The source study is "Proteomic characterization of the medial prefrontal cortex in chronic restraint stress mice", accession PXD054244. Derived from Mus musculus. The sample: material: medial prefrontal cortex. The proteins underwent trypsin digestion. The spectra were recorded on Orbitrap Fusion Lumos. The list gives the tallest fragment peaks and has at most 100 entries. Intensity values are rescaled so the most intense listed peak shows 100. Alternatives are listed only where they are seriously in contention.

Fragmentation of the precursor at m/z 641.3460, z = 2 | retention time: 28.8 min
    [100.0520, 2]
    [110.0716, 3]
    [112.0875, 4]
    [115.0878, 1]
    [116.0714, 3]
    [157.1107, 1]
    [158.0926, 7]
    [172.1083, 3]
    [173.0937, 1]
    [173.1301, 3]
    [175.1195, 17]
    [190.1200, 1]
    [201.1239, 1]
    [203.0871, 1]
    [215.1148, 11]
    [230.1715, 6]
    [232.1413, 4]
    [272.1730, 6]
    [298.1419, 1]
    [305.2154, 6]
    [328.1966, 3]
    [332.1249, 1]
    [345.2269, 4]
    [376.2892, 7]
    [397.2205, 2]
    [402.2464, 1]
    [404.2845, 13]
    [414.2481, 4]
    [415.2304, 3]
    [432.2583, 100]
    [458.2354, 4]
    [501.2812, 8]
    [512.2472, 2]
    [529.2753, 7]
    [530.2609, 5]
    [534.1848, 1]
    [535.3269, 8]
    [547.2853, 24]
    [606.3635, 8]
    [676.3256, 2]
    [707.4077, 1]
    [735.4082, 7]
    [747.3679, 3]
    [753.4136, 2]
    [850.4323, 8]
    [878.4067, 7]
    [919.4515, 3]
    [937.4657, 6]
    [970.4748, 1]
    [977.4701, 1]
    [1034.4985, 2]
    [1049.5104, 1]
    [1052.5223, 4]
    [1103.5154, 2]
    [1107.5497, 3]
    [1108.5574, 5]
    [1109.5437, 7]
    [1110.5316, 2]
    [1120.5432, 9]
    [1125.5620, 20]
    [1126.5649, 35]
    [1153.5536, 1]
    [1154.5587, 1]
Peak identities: 175.1195 [y1] | 232.1413 [y2] | 345.2269 [y3] | 432.2583 [y4] | 547.2853 [y5] | 735.4082 [b4] | 850.4323 [b5] | 937.4657 [b6] | 157.1107 [y1-H2O] | 158.0926 [y1-NH3] | 215.1148 [y2-NH3] | 328.1966 [y3-NH3] | 414.2481 [y4-H2O] | 415.2304 [y4-NH3] | 529.2753 [y5-H2O] | 530.2609 [y5-NH3] | 919.4515 [b6-H2O] | 707.4077 [a4] | 173.1301 [SI-CO internal] | 201.1239 [SI internal] | 112.0875 [immonium R-NH3] | 305.2154 [tag ion]
Candidate sequences: {"(tmtpro)-M(ox)SVPDSIGR": "probable"}
Elemental formula: C47[13C]7H93N13[15N]2O18S
Calculated monoisotopic mass: 1280.6719 Da
Mass error: +4.3 ppm
Intensity explained: 55%
Bonds covered: 5 of 8
From protein: M-phase phosphoprotein 8 (Mphosph8, Q3TYA6)
Location: 16-24
Protein's organism: Mus musculus
Neutral mass: 1280.677 Da
Order taken from the database: M1-P4